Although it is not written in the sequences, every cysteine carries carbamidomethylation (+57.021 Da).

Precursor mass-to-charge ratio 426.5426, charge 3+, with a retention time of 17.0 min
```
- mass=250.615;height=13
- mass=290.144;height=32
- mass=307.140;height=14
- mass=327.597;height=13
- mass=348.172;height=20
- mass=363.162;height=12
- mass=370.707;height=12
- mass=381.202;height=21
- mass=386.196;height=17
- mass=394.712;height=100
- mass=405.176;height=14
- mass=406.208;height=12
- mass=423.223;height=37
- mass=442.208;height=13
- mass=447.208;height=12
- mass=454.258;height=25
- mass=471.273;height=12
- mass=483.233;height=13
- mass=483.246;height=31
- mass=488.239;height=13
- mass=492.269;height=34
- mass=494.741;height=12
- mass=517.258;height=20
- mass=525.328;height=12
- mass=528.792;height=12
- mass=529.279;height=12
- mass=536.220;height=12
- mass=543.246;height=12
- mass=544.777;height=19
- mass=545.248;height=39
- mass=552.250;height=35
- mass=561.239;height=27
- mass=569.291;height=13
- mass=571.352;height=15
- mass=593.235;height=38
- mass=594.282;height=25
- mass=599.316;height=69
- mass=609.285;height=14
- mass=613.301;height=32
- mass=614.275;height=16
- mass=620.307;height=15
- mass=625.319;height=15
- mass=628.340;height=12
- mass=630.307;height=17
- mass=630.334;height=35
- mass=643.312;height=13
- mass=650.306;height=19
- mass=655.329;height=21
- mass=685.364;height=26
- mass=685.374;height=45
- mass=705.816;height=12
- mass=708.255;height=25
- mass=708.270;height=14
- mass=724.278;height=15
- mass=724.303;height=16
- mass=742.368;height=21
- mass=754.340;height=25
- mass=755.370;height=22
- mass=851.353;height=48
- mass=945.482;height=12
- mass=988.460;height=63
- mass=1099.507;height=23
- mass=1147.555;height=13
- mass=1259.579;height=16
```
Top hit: RRGTVN[Deamidated]GMDDR (confidence 0.99)
Modifications: deamidation on N6
Precursor error: +9.2 ppm
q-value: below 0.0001
Protein match: Elongation factor G (fusA, A0A3M7LG00)
Taxon: Chryseobacterium nematophagum
Neutral mass: 1276.606 Da
Order taken from the database: R1-T4
Peak assignments: 290.144 is y2+, 405.176 is y3+, 454.258 is b4-NH3+, 471.273 is b4+, 494.741 is b9++, 536.220 is y4+, 543.246 is b10-H2O++, 552.250 is b10++, 593.235 is y5+, 685.374 is b6+, 708.255 is y6+, 988.460 is b9+

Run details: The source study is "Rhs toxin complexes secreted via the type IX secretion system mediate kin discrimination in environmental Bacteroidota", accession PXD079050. Sample organism: Chryseobacterium nematophagum. Sample details: material: culture supernatant (secreted proteins); genotype: wild type; time: overnight culture; extract: TCA precipitation. Proteolysis: trypsin. Run on timsTOF HT.